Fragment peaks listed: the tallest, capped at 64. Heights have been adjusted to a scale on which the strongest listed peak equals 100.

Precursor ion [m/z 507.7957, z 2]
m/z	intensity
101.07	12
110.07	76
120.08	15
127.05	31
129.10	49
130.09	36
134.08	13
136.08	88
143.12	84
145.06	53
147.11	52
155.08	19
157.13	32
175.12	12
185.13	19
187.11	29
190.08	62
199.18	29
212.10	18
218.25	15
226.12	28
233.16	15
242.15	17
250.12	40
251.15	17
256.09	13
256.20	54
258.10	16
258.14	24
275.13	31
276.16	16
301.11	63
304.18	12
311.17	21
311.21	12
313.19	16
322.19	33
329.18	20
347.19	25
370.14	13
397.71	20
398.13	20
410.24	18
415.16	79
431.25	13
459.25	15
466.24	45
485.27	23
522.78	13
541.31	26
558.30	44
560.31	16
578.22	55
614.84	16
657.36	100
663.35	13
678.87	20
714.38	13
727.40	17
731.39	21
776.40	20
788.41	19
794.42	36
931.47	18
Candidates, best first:
* (cam)-LIQEIVDK (confidence 0.35)
* anything else (confidence 0.65)
Precursor neutral mass: 1013.577 Da
Peak annotations:
101.07	12	Q immonium
110.07	76	unassigned
120.08	15	unassigned
127.05	31	unassigned
129.10	49	y1-18
130.09	36	y1-17
134.08	13	unassigned
136.08	88	unassigned
143.12	84	a1
145.06	53	unassigned
147.11	52	y1
155.08	19	unassigned
157.13	32	unassigned
175.12	12	unassigned
185.13	19	unassigned
187.11	29	unassigned
190.08	62	unassigned
199.18	29	unassigned
212.10	18	unassigned
218.25	15	unassigned
226.12	28	unassigned
233.16	15	unassigned
242.15	17	unassigned
250.12	40	unassigned
251.15	17	unassigned
256.09	13	unassigned
256.20	54	a2
258.10	16	unassigned
258.14	24	unassigned
275.13	31	unassigned
276.16	16	unassigned
301.11	63	unassigned
304.18	12	unassigned
311.17	21	unassigned
311.21	12	unassigned
313.19	16	unassigned
322.19	33	unassigned
329.18	20	unassigned
347.19	25	unassigned
370.14	13	unassigned
397.71	20	unassigned
398.13	20	unassigned
410.24	18	unassigned
415.16	79	unassigned
431.25	13	unassigned
459.25	15	unassigned
466.24	45	unassigned
485.27	23	unassigned
522.78	13	unassigned
541.31	26	b4
558.30	44	unassigned
560.31	16	unassigned
578.22	55	unassigned
614.84	16	unassigned
657.36	100	unassigned
663.35	13	unassigned
678.87	20	unassigned
714.38	13	y6-17
727.40	17	unassigned
731.39	21	y6
776.40	20	unassigned
788.41	19	unassigned
794.42	36	unassigned
931.47	18	unassigned

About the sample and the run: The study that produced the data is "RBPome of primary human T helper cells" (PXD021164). Taxonomy: Homo sapiens. Sample details: material: CD4+ T helper cells (TH0 culture); treatment: UV crosslinking; extract: oligo-dT RNA interactome capture eluate, RNase treated. Protein cleavage by trypsin. Acquisition: HCD on Q Exactive HF.